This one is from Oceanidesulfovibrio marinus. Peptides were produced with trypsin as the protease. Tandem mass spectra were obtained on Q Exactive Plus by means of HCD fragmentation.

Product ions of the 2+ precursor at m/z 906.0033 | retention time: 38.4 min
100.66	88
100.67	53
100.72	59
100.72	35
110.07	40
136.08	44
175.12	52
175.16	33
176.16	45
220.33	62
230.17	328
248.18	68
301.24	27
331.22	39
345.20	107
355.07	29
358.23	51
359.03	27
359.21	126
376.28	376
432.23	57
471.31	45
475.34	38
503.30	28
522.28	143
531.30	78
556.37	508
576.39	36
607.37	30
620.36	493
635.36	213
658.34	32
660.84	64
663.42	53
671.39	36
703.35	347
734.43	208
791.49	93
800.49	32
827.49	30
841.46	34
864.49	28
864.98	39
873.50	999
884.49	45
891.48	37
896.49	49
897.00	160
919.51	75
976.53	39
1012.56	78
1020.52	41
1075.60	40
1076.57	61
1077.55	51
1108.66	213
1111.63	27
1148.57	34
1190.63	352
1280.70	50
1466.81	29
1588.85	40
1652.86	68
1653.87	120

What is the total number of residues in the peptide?
It has 14 residues.

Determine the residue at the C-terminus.
It is lysine (K).

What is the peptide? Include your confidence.
(+229.16)-DSVGN(+0.98)GFLGASTVK(+229.16)
Conf.: high
Other candidates: none in contention

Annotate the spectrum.
y1: 376.28
b5: 703.35
cleaved tag: 230.17
y9: 1108.66
precursor-H2O 2+: 897.00
b1: 345.20
y6: 791.49
b3: 531.30
b2: 432.23
y4: 663.42
b9: 1077.55
y11: 1280.70
b8: 1020.52
y2: 475.34
y3: 576.39
b10: 1148.57
y13: 1466.81
a3: 503.30

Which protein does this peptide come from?
Dystroglycan-type cadherin-like domain-containing protein (E8L03_03300, A0ABX6NBN9), residues 76 to 89; number of other genes with the same peptide: 1.

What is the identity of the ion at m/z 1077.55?
The signal at m/z 1077.55 corresponds to b9, namely the first 9 residues (DSVGNGFLG), charge 1+.